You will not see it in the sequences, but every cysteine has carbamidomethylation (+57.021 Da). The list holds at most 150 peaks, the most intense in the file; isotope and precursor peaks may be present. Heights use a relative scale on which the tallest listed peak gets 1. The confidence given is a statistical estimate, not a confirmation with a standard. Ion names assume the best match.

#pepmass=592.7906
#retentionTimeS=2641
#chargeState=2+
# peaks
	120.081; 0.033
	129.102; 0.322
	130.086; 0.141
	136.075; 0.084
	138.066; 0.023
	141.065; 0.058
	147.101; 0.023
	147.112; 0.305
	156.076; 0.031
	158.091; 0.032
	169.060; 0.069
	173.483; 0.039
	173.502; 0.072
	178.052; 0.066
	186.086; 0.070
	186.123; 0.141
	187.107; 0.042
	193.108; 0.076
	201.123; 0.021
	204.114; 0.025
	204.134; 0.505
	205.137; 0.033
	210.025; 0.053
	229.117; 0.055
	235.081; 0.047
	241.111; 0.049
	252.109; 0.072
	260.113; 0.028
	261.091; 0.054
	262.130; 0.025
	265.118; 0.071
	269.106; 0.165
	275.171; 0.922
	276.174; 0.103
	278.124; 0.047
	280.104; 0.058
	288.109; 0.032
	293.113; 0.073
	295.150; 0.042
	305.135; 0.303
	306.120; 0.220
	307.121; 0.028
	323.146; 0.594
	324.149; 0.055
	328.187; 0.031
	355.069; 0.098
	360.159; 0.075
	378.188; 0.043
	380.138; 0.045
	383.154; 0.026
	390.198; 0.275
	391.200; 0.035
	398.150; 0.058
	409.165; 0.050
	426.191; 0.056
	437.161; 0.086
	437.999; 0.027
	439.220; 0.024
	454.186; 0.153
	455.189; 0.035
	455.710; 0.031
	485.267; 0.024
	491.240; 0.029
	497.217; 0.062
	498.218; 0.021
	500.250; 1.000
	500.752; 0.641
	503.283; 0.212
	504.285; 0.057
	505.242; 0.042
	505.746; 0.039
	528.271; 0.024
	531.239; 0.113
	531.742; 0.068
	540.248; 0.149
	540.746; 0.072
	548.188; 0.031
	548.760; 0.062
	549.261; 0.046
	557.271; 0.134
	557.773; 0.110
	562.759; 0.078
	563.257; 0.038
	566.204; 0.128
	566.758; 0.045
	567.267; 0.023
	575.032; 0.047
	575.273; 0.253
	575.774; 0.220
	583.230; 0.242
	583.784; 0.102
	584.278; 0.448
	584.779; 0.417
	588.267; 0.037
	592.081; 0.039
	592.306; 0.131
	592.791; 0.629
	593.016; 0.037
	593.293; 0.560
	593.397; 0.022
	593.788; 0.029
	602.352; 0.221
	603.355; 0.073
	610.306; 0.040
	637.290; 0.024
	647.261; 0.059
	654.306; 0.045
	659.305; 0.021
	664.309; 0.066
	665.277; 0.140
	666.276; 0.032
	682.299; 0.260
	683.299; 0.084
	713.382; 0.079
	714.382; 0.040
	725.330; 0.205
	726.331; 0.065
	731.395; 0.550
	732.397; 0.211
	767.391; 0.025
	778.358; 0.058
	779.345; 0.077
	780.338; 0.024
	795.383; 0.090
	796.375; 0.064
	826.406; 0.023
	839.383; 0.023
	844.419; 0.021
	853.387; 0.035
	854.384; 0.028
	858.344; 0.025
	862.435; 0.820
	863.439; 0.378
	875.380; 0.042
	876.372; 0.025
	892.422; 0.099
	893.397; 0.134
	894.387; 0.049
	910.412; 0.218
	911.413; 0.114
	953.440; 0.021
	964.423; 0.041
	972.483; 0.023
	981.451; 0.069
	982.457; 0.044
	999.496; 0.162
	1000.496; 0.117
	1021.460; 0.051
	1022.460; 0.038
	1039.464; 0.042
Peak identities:
mz,ion
147.112,y1 +K
204.134,y2 +G
275.171,y3 +A
390.198,y4 +D
503.283,y5 +L
602.352,y6 +V
731.395,y7 +E
862.435,y8 +M
999.496,y9 +H
500.250,y9(2+)
557.271,y10(2+) +N
186.086,b2 +AN
323.146,b3 +H
454.186,b4 +M
583.230,b5 +E
682.299,b6 +V
795.383,b7 +L
910.412,b8 +D
455.710,b8(2+)
981.451,b9 +A
129.102,y1-H2O
130.086,y1-NH3
186.123,y2-H2O
187.107,y2-NH3
485.267,y5-H2O
713.382,y7-H2O
844.419,y8-H2O
491.240,y9-H2O(2+)
548.760,y10-NH3(2+)
169.060,b2-NH3
305.135,b3-H2O
306.120,b3-NH3
437.161,b4-NH3
566.204,b5-NH3
665.277,b6-NH3
778.358,b7-NH3
964.423,b9-NH3
158.091,a2
295.150,a3
426.191,a4
654.306,a6
767.391,a7
583.784,parent-H2O(2+)
584.278,parent-NH3(2+)
592.791,parent(2+)
201.123,internal EV-CO
229.117,internal EV
241.111,internal HM-CO
252.109,internal NH
261.091,internal ME
269.106,internal HM
328.187,internal VLD
360.159,internal MEV
380.138,internal HME-H2O
398.150,internal HME
497.217,internal HMEV
205.137,y2+i
276.174,y3+i
307.121,b3-NH3+i
324.149,b3+i
391.200,y4+i
455.189,b4+i
498.218,internal HMEV+i
500.752,y9(2+)+i
504.285,y5+i
549.261,y10-NH3(2+)+i
557.773,y10(2+)+i
584.779,parent-NH3(2+)+i
593.293,parent(2+)+i
603.355,y6+i
666.276,b6-NH3+i
683.299,b6+i
714.382,y7-H2O+i
732.397,y7+i
863.439,y8+i
911.413,b8+i
982.457,b9+i
1000.496,y9+i
Assignment: ANHMEVLDAGK (prob. 99%)
Mods: none; Precursor error: +0.9 ppm; Share of listed intensity explained: 78%; Bond coverage: 10 of 10; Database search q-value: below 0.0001; Organism: Mus musculus; Neutral mass: 1183.567 Da; Order not fixed by the main ion series: none

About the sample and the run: The sample is from Mus musculus. Cells lysed in 4% sodium deoxycholate, reduced with DTT, alkylated with iodoacetamide, trypsin digested overnight, SDC removed by TFA precipitation, desalted on Oasis HLB µElution plate; LC-MS/MS on Orbitrap Fusion Lumos. Digestion protease: trypsin. Spectra were recorded on Orbitrap Fusion Lumos using HCD fragmentation.